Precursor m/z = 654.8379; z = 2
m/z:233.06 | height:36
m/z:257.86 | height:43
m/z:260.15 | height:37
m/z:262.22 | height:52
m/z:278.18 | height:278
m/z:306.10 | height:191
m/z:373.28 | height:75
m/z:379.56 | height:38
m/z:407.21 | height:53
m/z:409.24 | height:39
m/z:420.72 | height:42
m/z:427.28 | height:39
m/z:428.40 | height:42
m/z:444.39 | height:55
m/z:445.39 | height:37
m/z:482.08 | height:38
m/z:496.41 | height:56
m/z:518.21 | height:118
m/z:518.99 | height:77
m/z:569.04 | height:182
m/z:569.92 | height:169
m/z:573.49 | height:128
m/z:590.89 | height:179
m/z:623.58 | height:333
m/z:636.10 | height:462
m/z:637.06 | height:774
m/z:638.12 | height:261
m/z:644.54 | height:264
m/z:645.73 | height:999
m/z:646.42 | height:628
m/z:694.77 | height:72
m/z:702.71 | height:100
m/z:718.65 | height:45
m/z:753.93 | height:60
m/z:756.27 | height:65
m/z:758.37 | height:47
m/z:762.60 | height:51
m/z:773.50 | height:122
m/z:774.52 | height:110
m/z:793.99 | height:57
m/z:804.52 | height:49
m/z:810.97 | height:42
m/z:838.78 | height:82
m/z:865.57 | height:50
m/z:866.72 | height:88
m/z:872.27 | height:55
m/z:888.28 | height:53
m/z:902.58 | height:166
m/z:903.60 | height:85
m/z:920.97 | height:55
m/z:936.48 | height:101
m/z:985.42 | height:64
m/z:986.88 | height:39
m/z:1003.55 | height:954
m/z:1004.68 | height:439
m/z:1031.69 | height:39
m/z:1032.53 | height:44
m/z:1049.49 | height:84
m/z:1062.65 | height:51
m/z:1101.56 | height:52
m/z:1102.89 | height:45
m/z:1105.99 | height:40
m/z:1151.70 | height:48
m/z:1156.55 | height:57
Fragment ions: 260.15 y2 | 373.28 y3 | 444.39 y4 | 573.49 y5 | 644.54 y6 | 773.50 y7 | 902.58 y8 | 1003.55 y9 | 306.10 b2 | 407.21 b3 | 865.57 b7 | 936.48 b8 | 1049.49 b9 | 427.28 y4-NH3 | 518.21 b4-H2O | 278.18 a2 | 645.73 precursor-H2O 2+ | 903.60 y8 M+1 | 1004.68 y9 M+1
Rank 1: [Carbamidomethyl]-TFTEEAEALLK
Estimated probability: 30%

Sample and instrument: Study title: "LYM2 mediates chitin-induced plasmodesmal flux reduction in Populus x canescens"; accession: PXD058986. This sample is of Populus tremula x Populus alba origin. The study asks whether poplar LYM2 paralogs and PcLYM2-2 splice variants are made as proteins and bind chitin. Leaf protein extracts of soil-grown grey poplar were enriched on chitin magnetic beads, and the pull-downs were separated by SDS-PAGE, digested in-gel and analysed by LC-MS/MS; there is no control group. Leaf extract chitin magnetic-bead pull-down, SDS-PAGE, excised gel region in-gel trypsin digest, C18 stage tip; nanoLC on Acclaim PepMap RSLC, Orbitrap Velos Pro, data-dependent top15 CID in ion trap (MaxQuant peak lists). Experimental condition: strain: INRA 717-1B4; material: leaf; extract: chitin bead affinity pull-down, SDS-PAGE gel slice in-gel tryptic digest. Digestion protease: trypsin. For these measurements the instrument was LTQ Orbitrap Velos. Fragment masses are of low resolution, good to about 0.5 m/z.